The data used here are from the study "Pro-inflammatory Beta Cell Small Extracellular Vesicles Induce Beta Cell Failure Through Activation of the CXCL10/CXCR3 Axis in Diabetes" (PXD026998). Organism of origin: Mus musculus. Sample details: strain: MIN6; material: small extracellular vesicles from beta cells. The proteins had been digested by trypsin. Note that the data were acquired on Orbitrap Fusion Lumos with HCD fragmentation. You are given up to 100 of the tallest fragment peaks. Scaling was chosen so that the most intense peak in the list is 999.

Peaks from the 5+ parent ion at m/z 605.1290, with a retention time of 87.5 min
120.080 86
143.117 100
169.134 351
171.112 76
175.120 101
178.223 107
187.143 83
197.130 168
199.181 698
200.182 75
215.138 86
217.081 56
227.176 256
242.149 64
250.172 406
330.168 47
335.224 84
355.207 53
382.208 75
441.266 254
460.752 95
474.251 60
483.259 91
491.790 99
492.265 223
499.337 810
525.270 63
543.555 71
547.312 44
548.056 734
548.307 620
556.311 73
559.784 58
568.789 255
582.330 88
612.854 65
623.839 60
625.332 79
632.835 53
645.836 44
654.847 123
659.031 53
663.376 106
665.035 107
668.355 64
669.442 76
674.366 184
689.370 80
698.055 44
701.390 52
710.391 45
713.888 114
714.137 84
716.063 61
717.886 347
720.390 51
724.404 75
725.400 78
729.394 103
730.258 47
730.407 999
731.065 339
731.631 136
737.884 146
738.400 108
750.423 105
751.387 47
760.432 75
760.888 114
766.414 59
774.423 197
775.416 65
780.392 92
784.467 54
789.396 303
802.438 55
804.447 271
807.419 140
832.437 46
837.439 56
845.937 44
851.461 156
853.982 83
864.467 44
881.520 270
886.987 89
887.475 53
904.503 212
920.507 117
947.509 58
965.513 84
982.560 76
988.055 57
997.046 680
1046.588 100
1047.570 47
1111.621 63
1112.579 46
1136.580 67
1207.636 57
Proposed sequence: VAAALTKAVEHLDDLPGALSELSDLHAHK
Confidence: 0.99
Chemical formula: C133H217N37O43
Theoretical neutral mass: 3020.5931 Da
Error: +5.1 ppm
Explained intensity: 19%
From protein: Hemoglobin subunit alpha (HBA, P01966)
Protein positions: 63-91
Protein's organism: Bos taurus
Measured neutral mass: 3020.609 Da
Residues the ladder does not order: V1-A2, A4-T6, K7-D14, D24-L25, A27-K29
Annotation: 717.89 is b14^2+, 789.40 is y7-H2O, 568.79 is y10^2+, 492.27 is y4, 774.42 is b15^2+, 851.46 is b17^2+, 737.88 is y14^2+, 807.42 is y7, 920.51 is y8, 143.12 is a2, 460.75 is y8^2+, 886.99 is b18^2+, 689.37 is y13^2+, 625.33 is y11^2+, 171.11 is b2, 1136.58 is y10, 242.15 is b3, 525.27 is y9^2+, 559.78 is y10-H2O^2+, 355.21 is y3, 720.39 is y6, 832.44 is y23^3+